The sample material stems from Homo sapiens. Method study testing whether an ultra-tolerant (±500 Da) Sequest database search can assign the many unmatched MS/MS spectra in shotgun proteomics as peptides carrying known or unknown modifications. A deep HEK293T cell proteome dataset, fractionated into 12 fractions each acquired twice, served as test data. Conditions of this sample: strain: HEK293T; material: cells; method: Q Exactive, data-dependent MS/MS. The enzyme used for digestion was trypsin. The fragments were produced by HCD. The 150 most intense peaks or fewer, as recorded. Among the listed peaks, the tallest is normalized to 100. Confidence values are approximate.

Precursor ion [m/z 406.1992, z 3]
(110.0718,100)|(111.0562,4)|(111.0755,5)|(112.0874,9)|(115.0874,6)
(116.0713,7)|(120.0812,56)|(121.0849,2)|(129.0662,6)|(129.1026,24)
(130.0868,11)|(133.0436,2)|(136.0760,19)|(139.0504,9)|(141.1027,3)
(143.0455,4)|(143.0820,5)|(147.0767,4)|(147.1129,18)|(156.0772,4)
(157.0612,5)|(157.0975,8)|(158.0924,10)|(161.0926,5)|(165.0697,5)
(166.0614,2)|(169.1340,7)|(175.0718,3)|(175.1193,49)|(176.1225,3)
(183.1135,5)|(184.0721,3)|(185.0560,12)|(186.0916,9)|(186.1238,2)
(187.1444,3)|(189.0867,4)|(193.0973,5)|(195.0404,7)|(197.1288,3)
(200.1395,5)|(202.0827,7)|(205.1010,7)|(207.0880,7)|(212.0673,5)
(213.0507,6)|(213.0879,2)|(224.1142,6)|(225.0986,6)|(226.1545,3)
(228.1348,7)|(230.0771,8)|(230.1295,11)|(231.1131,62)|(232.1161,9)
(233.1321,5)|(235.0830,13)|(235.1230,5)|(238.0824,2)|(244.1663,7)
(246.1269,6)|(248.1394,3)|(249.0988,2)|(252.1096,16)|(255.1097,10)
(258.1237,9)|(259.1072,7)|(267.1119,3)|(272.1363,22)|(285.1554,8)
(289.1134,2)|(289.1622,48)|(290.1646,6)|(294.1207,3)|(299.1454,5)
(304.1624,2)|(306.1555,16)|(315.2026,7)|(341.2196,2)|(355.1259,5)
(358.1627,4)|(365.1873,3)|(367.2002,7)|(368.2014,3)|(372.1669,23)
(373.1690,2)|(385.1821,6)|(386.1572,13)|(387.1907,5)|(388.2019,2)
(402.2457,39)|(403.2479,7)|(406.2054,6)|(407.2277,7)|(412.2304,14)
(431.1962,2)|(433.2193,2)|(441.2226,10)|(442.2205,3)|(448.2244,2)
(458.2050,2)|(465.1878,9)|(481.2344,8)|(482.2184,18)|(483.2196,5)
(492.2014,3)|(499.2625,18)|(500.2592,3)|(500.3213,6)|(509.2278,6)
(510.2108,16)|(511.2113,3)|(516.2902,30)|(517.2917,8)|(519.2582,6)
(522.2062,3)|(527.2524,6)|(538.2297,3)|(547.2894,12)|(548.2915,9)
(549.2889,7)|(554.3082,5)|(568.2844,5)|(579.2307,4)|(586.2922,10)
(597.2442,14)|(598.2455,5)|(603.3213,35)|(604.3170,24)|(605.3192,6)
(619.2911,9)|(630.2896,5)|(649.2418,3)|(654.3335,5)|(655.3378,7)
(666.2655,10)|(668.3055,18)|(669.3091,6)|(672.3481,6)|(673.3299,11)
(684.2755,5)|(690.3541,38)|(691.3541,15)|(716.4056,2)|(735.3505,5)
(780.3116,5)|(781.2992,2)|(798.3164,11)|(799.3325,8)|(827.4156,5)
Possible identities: {"QFNHSSNLNR": "99%"}
PTMs: none | Calculated mass: 1215.5745 Da | Matched intensity: 49% | Bonds covered: 7 of 9 | From protein: Zinc finger and BTB domain-containing protein 12 (ZBTB12, Q9Y330) | Protein positions: 367-376 | Observed mass: 1215.576 Da | Stretches of unproven order: Q1-N3
Labelled peaks: 110.0718 immonium H | 111.0755 immonium H iso1 | 112.0874 immonium R-17 | 120.0812 immonium F | 121.0849 immonium F iso1 | 147.0767 SS-28 internal | 157.0612 SS-18 internal | 158.0924 y(1)-17 | 175.0718 SS internal | 175.1193 y(1) | 176.1225 y(1) iso1 | 184.0721 SN-18 internal | 200.1395 NL-28 internal | 202.0827 SN internal | 207.0880 HS-18 internal | 224.1142 NH-28 internal | 225.0986 HS internal | 228.1348 NL internal | 248.1394 a(2) | 252.1096 NH internal | 258.1237 b(2)-18 | 259.1072 b(2)-17 | 272.1363 y(2)-17 | 289.1134 SSN internal | 289.1622 y(2) | 290.1646 y(2) iso1 | 372.1669 b(3)-18 | 373.1690 b(3)-18 iso1 | 402.2457 y(3) | 403.2479 y(3) iso1 | 499.2625 y(4)-17 | 509.2278 b(4)-18 | 510.2108 b(4)-17 | 511.2113 b(4)-17 iso1 | 516.2902 y(4) | 517.2917 y(4) iso1 | 586.2922 y(5)-17 | 597.2442 b(5)-17 | 598.2455 b(5)-17 iso1 | 603.3213 y(5) | 672.3481 y(6)-18 | 673.3299 y(6)-17 | 684.2755 b(6)-17 | 690.3541 y(6) | 691.3541 y(6) iso1 | 798.3164 b(7)-17 | 827.4156 y(7)